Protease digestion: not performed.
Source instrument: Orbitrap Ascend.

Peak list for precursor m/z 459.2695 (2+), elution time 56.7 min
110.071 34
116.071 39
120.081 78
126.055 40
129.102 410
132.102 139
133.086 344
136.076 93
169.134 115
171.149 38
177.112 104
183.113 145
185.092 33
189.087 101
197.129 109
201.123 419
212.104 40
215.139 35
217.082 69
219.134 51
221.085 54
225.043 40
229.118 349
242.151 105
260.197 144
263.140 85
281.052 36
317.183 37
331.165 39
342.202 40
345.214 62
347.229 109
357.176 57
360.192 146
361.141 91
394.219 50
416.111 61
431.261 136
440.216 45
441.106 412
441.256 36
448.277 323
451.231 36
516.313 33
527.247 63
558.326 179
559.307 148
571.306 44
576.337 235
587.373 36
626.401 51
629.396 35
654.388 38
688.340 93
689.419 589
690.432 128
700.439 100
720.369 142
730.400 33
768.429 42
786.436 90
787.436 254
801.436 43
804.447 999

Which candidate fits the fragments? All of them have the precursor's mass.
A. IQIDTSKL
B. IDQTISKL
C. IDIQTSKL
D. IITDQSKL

Answer: C
Looking at matched b and y ions, we get 8 for A, 10 for B, 12 for C and 6 for D.

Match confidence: secure
Assignments:
y7+	804.447
y6+	689.419
a2+	201.123
b2+	229.118
y4+	448.277
y5+	576.337
y5-H2O+	558.326
y5-NH3+	559.307
y2+	260.197
y1+	132.102
y3+	347.229
int. IQ	242.151
int. TS	189.087
b7+	786.436
y6++	345.214
int. DIQ	357.176
b5+	571.306
b7-H2O+	768.429
b3+	342.202
int. TSK	317.183